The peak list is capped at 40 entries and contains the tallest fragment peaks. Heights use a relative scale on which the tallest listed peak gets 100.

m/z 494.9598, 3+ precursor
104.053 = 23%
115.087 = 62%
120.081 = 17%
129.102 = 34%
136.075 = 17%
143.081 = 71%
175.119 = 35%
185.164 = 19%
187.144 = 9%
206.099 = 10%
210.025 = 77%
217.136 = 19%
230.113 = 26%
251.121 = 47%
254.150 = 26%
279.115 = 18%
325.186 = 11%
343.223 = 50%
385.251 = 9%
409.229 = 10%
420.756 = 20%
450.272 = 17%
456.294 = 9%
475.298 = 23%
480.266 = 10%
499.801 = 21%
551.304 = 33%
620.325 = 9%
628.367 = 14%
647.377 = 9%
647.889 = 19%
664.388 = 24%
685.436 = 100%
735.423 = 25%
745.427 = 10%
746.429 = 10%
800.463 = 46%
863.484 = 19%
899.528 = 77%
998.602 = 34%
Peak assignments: 685.436 = y6 | 899.528 = y8 | 143.081 = b2 | 115.087 = a2 | 343.223 = y6 2+ | 800.463 = y7 | 175.119 = y1 | 998.602 = y9 | 230.113 = AGT internal | 475.298 = y4 | 499.801 = y9 2+ | 450.272 = y8 2+
Peptide call: AAAGTLVVDPLTAKR - 0.99
Modified residues: none
Molecular formula: C65H115N19O20
Calculated mass: 1481.8566 Da
Explained intensity: 50%
Cleavages seen: 7 of 14
Precursor neutral mass: 1481.858 Da
Stretches of unproven order: A3-L6, P10-L11, T12-K14

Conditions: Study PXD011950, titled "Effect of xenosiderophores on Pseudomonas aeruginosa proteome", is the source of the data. organism=Pseudomonas aeruginosa PAO1. Enzyme: trypsin. MS/MS acquired on Q Exactive.